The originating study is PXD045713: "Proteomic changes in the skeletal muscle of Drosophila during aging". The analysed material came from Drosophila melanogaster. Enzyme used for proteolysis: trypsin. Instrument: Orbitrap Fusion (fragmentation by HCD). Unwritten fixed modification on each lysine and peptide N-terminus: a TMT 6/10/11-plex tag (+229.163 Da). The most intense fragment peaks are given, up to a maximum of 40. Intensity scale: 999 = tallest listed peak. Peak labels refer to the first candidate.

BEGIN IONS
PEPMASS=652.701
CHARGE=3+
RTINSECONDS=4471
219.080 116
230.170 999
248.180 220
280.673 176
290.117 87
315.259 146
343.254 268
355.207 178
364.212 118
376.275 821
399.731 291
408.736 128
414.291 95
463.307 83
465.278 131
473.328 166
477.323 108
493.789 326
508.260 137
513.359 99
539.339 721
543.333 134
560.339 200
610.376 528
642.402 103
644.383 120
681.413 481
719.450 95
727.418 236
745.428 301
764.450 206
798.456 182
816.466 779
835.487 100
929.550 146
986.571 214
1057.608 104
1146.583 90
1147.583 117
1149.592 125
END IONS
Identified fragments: 376.275 = y1 | 539.339 = y2 | 610.376 = y3 | 681.413 = y4 | 343.254 = b1 | 414.291 = b2 | 543.333 = b3 | 644.383 = b4 | 745.428 = b5 | 816.466 = b6 | 929.550 = b7 | 986.571 = b8 | 1057.608 = b9 | 764.450 = y5-CH4SO | 835.487 = y6-CH4SO | 727.418 = b5-H2O | 798.456 = b6-H2O | 315.259 = a1 | 219.080 = internal AM[+15.9949] | 290.117 = internal AAM[+15.9949] | 230.170 = intact tag
Matches: {"IAETTALGAAM[+15.9949]AAYK": "very strong, 99%"}
Molecular formula: C81[13C]8H148N18[15N]2O26S
Share of listed intensity explained: 70%
Backbone bonds with an ion: 13 of 14
From protein: glycerol kinase (Gk1, Q9W0U0)
Protein's organism: Drosophila melanogaster
Precursor neutral mass: 1955.081 Da